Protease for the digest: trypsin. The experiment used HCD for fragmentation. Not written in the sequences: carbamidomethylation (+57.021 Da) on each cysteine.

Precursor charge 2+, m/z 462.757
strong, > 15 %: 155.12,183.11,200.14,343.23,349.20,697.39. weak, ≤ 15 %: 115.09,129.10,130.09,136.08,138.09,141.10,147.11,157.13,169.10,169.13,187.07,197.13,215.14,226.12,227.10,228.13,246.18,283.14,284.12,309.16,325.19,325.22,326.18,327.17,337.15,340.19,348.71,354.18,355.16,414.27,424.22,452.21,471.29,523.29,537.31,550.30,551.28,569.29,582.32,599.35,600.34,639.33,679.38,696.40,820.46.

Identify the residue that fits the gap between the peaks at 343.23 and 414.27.
With a residue mass of 71.04, alanine (A) matches the gap of 71.04.

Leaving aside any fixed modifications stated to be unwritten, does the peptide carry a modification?
Yes (deamidation on Q4).

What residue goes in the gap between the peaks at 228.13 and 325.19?
A gap of 97.06 fits proline (P), residue mass 97.05.

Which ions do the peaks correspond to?
147.11 = y1; 246.18 = y2; 343.23 = y3; 414.27 = y4; 471.29 = y5; 600.34 = y6; 697.39 = y7; 349.20 = y7^2; 228.13 = b2; 325.19 = b3; 129.10 = y1-H2O; 130.09 = y1-NH3; 325.22 = y3-H2O; 200.14 = a2; 141.10 = internal AP-CO; 169.10 = internal AP; 169.13 = internal PV-CO; 187.07 = internal Q[+0.9840]G; 197.13 = internal PV; 226.12 = internal GAP; 227.10 = internal PQ[+0.9840]; 284.12 = internal PQ[+0.9840]G; 355.16 = internal PQ[+0.9840]GA; 452.21 = internal PQ[+0.9840]GAP; 551.28 = internal PQ[+0.9840]GAPV

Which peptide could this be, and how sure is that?
NIPQ[+0.9840]GAPVK (prob. 90%)

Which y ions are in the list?
y1, y2, y3, y4, y5, y6 and y7.

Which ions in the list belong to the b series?
b2 and b3.

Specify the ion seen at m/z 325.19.
Assignment for m/z 325.19: b3, i.e. the first 3 residues (NIP), charge 1+.

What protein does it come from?
NAD(P) transhydrogenase, mitochondrial (NNT, Q13423), residues 443 to 451.